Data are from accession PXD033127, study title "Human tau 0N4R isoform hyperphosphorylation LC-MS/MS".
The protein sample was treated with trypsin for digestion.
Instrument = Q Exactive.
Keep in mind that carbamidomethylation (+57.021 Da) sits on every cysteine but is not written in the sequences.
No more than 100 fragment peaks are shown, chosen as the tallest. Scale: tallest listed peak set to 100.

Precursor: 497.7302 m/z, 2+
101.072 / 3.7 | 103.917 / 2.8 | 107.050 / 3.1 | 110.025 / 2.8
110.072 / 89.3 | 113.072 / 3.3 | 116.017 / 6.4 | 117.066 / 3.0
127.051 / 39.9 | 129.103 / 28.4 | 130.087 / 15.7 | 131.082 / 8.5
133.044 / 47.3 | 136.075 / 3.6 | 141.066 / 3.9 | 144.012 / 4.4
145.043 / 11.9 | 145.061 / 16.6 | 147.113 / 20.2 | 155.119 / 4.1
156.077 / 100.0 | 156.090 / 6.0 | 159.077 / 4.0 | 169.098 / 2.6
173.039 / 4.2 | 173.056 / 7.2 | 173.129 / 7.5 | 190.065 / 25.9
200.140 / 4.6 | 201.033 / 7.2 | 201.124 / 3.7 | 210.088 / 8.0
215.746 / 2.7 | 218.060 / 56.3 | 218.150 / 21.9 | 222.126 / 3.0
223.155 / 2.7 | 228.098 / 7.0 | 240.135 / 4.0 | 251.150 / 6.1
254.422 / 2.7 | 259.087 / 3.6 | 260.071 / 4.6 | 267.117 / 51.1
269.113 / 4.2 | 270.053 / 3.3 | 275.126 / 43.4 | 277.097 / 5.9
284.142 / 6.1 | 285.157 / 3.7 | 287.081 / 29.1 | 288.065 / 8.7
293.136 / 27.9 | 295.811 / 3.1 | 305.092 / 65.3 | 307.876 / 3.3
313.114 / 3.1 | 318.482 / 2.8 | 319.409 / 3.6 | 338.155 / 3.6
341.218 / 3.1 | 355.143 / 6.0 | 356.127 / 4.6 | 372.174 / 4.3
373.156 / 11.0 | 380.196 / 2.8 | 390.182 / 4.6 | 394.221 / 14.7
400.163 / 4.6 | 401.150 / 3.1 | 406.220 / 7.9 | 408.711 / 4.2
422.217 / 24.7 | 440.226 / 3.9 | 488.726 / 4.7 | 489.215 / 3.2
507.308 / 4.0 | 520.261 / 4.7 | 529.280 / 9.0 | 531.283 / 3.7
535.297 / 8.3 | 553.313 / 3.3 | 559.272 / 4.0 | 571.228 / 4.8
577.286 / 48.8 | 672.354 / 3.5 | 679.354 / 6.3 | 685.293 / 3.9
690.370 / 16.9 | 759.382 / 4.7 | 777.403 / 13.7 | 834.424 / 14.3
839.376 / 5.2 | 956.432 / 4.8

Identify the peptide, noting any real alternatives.
CGSLGNIHH
Conf.: 99%

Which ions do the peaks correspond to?
110.072: immonium H, 117.066: int(GS-CO), 127.051: int(GS-H2O), 133.044: a1, 145.061: int(GS), 156.077: y1, 173.129: int(SL-CO), 190.065: a2, 201.124: int(SL), 218.060: b2, 223.155: int(IH-CO), 251.150: int(IH), 275.126: y2-H2O, 277.097: a3, 285.157: int(LGN), 287.081: b3-H2O, 293.136: y2, 305.092: b3, 380.196: y7-H2O^2, 400.163: b4-H2O, 406.220: y3, 408.711: y8-H2O^2, 422.217: int(GNIH), 488.726: parent-H2O^2, 489.215: parent-NH3^2, 520.261: y4, 571.228: b6-H2O, 577.286: y5, 685.293: b7-NH3, 690.370: y6, 777.403: y7, 834.424: y8

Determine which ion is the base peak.
The signal at m/z 156.077 is annotated y1: the last residue (H), charge 1+.

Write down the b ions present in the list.
b2 and b3.